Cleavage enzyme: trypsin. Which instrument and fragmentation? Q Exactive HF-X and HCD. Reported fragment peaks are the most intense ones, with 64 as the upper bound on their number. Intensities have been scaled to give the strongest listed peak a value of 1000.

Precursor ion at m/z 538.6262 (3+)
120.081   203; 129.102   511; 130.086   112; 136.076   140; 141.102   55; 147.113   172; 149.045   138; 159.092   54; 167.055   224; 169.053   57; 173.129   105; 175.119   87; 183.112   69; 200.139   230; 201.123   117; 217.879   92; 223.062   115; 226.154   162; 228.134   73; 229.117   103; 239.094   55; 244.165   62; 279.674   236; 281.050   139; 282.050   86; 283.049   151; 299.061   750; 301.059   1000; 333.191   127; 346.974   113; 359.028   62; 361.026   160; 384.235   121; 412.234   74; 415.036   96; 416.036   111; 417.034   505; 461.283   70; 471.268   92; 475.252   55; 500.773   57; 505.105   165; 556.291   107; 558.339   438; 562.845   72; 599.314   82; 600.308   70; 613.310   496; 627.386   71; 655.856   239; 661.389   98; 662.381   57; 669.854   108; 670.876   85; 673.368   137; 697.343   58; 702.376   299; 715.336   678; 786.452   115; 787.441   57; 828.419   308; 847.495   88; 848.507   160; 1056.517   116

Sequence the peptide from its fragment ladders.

Precursor neutral mass is 1612.857 Da (m/z 538.6262, charge state 3+).

We read the y series from the C-terminus, starting from water plus a proton (19.018):
y1 147.113: +128.095 = K
y2 333.191: +186.078 = W
y3 461.283: +128.092 = K
y4 558.339: +97.056 = P
y5 673.368: +115.029 = D
y6 786.452: +113.084 = L/I
Going from the last y ion to the whole peptide (MH+): 827.41 = an open gap

b ladder, starting at 1.007 for a proton, read from the N-terminus:
b(n) 384.235: +383.228 = an open gap
b(n) 471.268: +87.033 = S
b(n) 600.308: +129.040 = E
b(n) 715.336: +115.028 = D
b(n) 828.419: +113.083 = L/I

Reading, N- to C-terminus: <gap 383.228>SEDLLDPKWK (unresolved stretches are given as masses). Any L could be I.

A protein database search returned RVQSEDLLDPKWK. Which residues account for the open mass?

- RVQ: calculated 383.228, observed 383.228
The whole peptide comes to 1612.857 Da, against 1612.857 measured.

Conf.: 99%
Peak annotations: 120.08 = b2-NH3 2+; 129.10 = y1-H2O; 130.09 = y1-NH3; 147.11 = y1; 159.09 = imm W; 279.67 = y4 2+; 333.19 = y2; 384.24 = b3; 412.23 = int PKW; 461.28 = y3; 471.27 = b4; 558.34 = y4; 600.31 = b5; 673.37 = y5; 715.34 = b6; 786.45 = y6; 828.42 = b7